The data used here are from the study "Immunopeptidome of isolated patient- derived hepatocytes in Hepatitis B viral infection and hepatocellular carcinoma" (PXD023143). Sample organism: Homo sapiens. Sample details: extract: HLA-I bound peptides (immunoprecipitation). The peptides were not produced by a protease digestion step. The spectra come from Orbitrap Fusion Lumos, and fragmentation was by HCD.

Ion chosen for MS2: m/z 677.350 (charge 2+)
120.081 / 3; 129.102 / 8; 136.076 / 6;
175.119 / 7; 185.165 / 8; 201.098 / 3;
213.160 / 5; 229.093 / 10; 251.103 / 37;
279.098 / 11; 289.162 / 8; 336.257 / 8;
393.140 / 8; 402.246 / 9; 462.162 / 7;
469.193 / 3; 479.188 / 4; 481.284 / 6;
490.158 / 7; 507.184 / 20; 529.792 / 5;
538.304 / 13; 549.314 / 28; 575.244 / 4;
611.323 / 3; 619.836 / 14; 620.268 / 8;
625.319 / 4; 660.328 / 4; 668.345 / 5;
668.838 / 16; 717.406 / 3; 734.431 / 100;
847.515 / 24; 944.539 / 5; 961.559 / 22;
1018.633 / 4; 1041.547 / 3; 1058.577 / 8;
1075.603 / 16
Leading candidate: DYNNIGKFLNR [very high, 99%]
Modifications: none; Chemical formula: C60H92N18O18; Theoretical neutral mass: 1352.6837 Da; Cleavages seen: 9 of 10
Fragment ions: F immonium at 120.08; Y immonium at 136.08; y1+ at 175.12; int(NN-CO) at 201.10; int(NN) at 229.09; a2+ at 251.10; b2+ at 279.10; y2+ at 289.16; b3+ at 393.14; y3+ at 402.25; a4+ at 479.19; y8++ at 481.28; b4-NH3+ at 490.16; b4+ at 507.18; y9-NH3++ at 529.79; y9++ at 538.30; y4+ at 549.31; y10-NH3++ at 611.32; y10++ at 619.84; b5+ at 620.27; precursor-H2O++ at 668.35; precursor-NH3++ at 668.84; y6-NH3+ at 717.41; y6+ at 734.43; y7+ at 847.52; y8-NH3+ at 944.54; y8+ at 961.56; y9-NH3+ at 1058.58; y9+ at 1075.60